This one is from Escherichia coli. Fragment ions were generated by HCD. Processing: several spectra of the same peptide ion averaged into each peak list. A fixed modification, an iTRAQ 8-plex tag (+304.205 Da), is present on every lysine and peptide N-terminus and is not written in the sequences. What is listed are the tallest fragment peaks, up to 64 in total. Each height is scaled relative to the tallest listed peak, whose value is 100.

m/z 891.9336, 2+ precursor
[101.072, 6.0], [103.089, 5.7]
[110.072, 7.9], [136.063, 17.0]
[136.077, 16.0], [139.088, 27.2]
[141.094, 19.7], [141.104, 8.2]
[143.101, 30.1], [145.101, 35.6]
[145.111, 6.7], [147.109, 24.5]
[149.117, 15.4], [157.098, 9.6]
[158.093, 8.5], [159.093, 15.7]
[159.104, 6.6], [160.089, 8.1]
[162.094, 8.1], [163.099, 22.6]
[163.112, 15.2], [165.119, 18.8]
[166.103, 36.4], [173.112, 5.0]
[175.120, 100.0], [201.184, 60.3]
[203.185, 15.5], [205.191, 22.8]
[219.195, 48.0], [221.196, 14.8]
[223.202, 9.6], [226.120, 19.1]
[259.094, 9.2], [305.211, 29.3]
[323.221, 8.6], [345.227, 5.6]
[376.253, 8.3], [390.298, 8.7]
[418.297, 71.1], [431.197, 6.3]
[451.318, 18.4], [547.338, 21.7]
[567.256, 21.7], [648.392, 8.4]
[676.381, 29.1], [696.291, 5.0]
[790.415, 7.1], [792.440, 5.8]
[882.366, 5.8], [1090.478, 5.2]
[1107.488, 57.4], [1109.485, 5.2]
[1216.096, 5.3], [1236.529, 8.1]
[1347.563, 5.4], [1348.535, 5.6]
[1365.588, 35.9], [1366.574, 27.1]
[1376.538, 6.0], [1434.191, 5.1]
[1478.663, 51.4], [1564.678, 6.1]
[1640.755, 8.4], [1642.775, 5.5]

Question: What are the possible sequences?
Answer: IEEPQWENYDR
Conf.: secure, 99%

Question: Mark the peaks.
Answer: 175.120 y1, 418.297 b1, 1107.488 y8, 1365.588 y10, 305.211 whole tag, 676.381 b3, 1366.574 y10 13C, 547.338 b2, 567.256 y4, 136.077 imm Y, 159.093 imm W, 390.298 a1, 158.093 y1-NH3, 648.392 a3, 1236.529 y9, 101.072 imm Q, 882.366 y6, 1348.535 y10-NH3, 1347.563 y10-H2O, 1090.478 y8-NH3, 696.291 y5

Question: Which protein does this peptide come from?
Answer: Protoporphyrinogen IX dehydrogenase [quinone] (hemG, P0ACB4), residues 40 to 50.

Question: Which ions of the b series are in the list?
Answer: b1, b2 and b3.